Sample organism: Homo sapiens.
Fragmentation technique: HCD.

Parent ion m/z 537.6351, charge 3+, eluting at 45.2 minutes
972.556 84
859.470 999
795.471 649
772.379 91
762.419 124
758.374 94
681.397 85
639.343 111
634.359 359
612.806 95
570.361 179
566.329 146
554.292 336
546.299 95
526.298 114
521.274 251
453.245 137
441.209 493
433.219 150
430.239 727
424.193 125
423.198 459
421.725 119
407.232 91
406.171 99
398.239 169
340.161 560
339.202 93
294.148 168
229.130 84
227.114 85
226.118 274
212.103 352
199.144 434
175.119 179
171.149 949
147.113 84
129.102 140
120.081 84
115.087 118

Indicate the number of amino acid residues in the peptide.
It has 14 residues.

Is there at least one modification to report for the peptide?
Yes, this peptide carries oxidation on M13.

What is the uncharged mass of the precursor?
M = (m/z − 1.00728) × 3 = 1609.883 Da.

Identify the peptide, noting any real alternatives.
1) VVPNQTLPQLNIM(+15.99)K [0.99]

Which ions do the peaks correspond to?
859.47 y7, 171.15 a2, 430.24 y7 2+, 795.47 y7-CH4SO, 340.16 PNQ internal, 441.21 PNQT internal, 199.14 b2, 634.36 y5, 212.10 PN internal, 554.29 PNQTL internal, 226.12 PQ internal, 521.27 y4, 570.36 y5-CH4SO, 398.24 y7-CH4SO 2+, 294.15 y2, 566.33 PQLNI internal, 129.10 y1-H2O, 453.25 PQLN internal, 762.42 y6, 421.73 y7-NH3 2+, 639.34 b6, 339.20 LPQ internal, 407.23 y3, 147.11 y1, 972.56 y8

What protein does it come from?
Inositol polyphosphate 5-phosphatase OCRL (OCRL, Q01968), residues 400 to 413.

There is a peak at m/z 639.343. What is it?
Peak m/z 639.343 -> b6: the first 6 residues (VVPNQT), charge 1+.

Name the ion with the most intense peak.
m/z 859.470, ion y7, the last 7 residues (PQLNIMK), charge 1+.